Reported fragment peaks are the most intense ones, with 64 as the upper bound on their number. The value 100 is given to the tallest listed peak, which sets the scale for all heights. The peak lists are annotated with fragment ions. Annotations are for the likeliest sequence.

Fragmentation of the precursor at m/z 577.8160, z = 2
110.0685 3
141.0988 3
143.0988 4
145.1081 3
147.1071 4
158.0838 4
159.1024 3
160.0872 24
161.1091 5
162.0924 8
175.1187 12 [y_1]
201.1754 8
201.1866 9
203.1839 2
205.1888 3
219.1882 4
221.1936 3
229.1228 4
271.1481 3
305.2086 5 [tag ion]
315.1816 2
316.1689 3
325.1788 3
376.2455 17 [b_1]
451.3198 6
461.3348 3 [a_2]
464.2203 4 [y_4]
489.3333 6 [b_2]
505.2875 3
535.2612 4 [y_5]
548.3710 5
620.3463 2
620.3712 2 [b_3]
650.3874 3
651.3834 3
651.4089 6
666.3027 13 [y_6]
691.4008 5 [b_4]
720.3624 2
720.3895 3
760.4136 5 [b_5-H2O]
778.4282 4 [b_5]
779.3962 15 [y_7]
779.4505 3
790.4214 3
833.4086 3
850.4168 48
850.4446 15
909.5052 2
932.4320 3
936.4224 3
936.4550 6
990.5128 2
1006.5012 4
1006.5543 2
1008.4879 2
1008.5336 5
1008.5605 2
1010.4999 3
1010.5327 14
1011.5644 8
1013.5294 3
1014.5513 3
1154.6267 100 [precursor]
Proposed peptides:
1. [iTRAQ8plex]-ALMASMAR (99%)
Elemental formula: C41[13C]7H87N14[15N]O13S2
Calculated mass: 1153.6254 Da
Mass error: -6.9 ppm
Matched intensity: 41%
Cleavages seen: 6 of 7
Organism: Mus musculus
Neutral mass: 1153.617 Da

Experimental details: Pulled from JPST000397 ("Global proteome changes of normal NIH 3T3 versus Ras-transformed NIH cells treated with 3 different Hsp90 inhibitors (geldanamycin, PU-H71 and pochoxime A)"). The sample analysed here came from Mus musculus. Digestion of the proteins employed trypsin. The instrument in this experiment was TripleTOF 5600.